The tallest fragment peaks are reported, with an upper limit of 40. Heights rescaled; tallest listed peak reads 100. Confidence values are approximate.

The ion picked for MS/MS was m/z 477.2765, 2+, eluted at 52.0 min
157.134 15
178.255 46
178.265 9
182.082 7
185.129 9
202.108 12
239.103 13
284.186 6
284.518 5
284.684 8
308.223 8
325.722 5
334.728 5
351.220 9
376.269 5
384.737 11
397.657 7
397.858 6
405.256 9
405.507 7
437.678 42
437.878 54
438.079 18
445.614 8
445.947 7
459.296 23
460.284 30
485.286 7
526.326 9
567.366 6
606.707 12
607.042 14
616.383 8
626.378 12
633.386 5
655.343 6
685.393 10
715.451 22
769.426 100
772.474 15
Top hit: AIGKVFVGY
Estimated confidence: 0.99
Modified residues: none; Calculated monoisotopic mass: 952.5382 Da; Precursor error: +0.3 ppm; Bond coverage: 4 of 8; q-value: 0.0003; Source protein: Synaptotagmin-1 (SYT1, P21579); Location: 373-381; Protein's organism: Homo sapiens; Measured neutral mass: 952.538 Da; Order not fixed by the main ion series: A1-I2, G3-F6
Interpreted peaks:
* 157.13 = a2+
* 182.08 = y1+
* 185.13 = b2+
* 239.10 = y2+
* 616.38 = b6+
* 715.45 = b7+
* 769.43 = y7+
* 772.47 = b8+

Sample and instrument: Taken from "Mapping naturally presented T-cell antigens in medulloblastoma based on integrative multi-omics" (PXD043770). Organism of origin: Homo sapiens. Conditions of this sample: material: brain tumor tissue; clinical group: medulloblastoma; extract: HLA class I immunoprecipitation (W6/32). Digestion: none; peptides measured without protease treatment. Acquisition details: instrument Orbitrap Fusion Lumos, fragmentation CID.